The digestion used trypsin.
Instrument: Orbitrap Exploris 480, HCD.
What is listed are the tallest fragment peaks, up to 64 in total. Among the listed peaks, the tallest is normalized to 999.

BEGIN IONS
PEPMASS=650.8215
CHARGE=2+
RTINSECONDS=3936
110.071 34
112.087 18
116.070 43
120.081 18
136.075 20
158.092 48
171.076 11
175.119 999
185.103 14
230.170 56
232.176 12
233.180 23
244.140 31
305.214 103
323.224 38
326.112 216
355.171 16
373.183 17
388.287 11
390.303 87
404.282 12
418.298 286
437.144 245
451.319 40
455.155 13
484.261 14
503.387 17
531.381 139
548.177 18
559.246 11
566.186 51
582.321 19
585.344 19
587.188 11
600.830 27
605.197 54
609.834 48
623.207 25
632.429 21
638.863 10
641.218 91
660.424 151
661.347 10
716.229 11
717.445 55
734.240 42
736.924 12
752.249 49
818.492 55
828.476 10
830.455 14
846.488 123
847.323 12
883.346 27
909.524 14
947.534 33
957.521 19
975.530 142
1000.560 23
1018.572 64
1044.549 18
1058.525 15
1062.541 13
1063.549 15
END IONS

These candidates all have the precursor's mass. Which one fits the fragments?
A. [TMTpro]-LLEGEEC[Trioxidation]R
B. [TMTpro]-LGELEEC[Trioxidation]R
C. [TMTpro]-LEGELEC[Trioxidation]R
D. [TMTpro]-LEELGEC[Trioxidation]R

(A)
b and y ions that find a matching peak: 11 for A, 8 for B, 7 for C and 7 for D.

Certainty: strong
Fragment ions: 112.087 [imm. R-17] | 158.092 [y(1)-17] | 175.119 [y(1)] | 305.214 [tag ion] | 326.112 [y(2)] | 390.303 [a(1)] | 418.298 [b(1)] | 437.144 [y(3)-18] | 455.155 [y(3)] | 503.387 [a(2)] | 531.381 [b(2)] | 566.186 [y(4)-18] | 623.207 [y(5)-18] | 632.429 [a(3)] | 641.218 [y(5)] | 660.424 [b(3)] | 717.445 [b(4)] | 752.249 [y(6)-18] | 818.492 [a(5)] | 828.476 [b(5)-18] | 846.488 [b(5)] | 883.346 [y(7)] | 947.534 [a(6)] | 957.521 [b(6)-18] | 975.530 [b(6)]